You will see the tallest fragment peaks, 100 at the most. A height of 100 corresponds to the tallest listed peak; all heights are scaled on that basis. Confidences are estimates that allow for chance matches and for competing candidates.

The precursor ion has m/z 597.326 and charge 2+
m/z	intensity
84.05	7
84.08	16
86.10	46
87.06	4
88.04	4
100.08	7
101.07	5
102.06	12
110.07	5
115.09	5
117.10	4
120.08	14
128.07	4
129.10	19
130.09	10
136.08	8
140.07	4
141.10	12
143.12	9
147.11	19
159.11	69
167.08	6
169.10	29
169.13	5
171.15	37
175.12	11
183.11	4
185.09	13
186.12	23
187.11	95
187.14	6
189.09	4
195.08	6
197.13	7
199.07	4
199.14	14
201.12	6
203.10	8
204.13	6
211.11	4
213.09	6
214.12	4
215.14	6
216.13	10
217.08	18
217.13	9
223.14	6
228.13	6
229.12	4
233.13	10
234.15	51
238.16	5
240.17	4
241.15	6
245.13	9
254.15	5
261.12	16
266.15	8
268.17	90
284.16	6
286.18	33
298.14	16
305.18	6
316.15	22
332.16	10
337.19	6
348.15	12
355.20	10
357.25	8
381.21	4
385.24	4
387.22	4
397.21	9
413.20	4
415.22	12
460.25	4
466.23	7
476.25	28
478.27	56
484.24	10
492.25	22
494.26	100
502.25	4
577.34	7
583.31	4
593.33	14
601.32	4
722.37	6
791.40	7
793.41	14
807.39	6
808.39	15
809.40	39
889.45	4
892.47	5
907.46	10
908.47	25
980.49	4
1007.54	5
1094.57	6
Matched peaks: y1 +K = 147.11 | y2 +S = 234.15 | y3 +F = 381.21 | y4 +P(ox) = 494.26 | y5 +V = 593.33 | y6 +E = 722.37 | y7 +S = 809.40 | y8 +V = 908.47 | y9 +V = 1007.54 | y10 +S = 1094.57 | b2 +VS = 187.11 | b3 +V = 286.18 | b4 +V = 385.24 | b6 +SE = 601.32 | y1-H2O = 129.10 | y1-NH3 = 130.09 | y2-H2O = 216.13 | y4-H2O = 476.25 | y7-H2O = 791.40 | b2-H2O = 169.10 | b3-H2O = 268.17 | b6-H2O = 583.31 | a2 = 159.11 | a4 = 357.25 | int. VV-CO = 171.15 | int. SE-CO = 189.09 | int. SE-H2O = 199.07 | int. VV = 199.14 | int. EV-CO = 201.12 | int. EV-H2O = 211.11 | int. SE = 217.08 | int. EV = 229.12 | int. P(ox)F-CO = 233.13 | int. P(ox)F = 261.12 | int. VSE-H2O = 298.14 | int. VSE = 316.15 | int. P(ox)FS = 348.15 | int. VVSE = 415.22 | imm. E-H2O = 84.05 | imm. K-NH3 = 84.08 | imm. E = 102.06 | imm. F = 120.08
Sequence: VSVVSEVP(ox)FSK
P(correct): 70%
Alternatives: none of these - 30%
Observed mass: 1192.637 Da

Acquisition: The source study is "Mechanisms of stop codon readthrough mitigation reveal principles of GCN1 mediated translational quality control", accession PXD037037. Species listed for the study: Caenorhabditis elegans and Homo sapiens. The proteins had been digested by trypsin. Acquired on Q Exactive HF with HCD.